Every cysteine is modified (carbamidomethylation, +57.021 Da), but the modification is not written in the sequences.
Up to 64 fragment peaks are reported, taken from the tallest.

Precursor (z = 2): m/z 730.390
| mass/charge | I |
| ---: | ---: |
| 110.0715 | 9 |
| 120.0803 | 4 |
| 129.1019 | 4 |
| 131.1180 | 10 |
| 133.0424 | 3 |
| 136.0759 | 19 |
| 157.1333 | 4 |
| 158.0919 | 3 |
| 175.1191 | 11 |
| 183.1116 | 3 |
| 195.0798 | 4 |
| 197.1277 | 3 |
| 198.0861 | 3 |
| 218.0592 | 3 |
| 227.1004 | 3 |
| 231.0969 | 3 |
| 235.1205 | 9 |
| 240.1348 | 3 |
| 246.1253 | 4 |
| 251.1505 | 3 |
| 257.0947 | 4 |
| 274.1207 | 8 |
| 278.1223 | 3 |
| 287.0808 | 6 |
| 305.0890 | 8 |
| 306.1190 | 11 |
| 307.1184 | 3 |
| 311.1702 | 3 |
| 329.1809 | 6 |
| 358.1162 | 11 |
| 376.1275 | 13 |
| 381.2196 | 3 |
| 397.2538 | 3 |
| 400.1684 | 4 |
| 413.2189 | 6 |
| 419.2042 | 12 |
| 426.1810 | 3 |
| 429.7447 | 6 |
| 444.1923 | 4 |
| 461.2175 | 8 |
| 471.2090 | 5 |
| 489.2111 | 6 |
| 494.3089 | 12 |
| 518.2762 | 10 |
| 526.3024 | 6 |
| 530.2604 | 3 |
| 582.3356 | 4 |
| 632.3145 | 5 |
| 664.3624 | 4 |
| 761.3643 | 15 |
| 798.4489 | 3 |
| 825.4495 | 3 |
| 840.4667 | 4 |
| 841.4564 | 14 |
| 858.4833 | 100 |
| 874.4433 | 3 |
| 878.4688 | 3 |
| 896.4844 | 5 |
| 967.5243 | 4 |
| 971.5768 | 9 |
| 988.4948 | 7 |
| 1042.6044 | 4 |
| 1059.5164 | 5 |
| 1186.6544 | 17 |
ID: LCGSAIPPAFISAR (probable, 90%)
Theoretical neutral mass: 1458.7653 Da
Intensity explained: 53%
Cleavages seen: 6 of 13
Precursor neutral mass: 1458.765 Da
Marked peaks: y1 at 175.1191, y7++ at 381.2196, y8 at 858.4833, y8++ at 429.7447, y9 at 971.5768, y10 at 1042.6044, y12 at 1186.6544, b2 at 274.1207, b5 at 489.2111, y1-NH3 at 158.0919, y8-H2O at 840.4667, y8-NH3 at 841.4564, b4-H2O at 400.1684, a2 at 246.1253, a5 at 461.2175, int CG at 218.0592, int CGS-H2O at 287.0808, int CGS at 305.0890, int GSAI at 329.1809, int CGSA at 376.1275, int PPAF at 413.2189, int PPAFI at 526.3024, F immonium at 120.0803, C(cam) immonium at 133.0424

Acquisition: Conditions of this sample: run type: standard. For these spectra the fragmentation method was HCD. Sample: chemically synthesised peptides.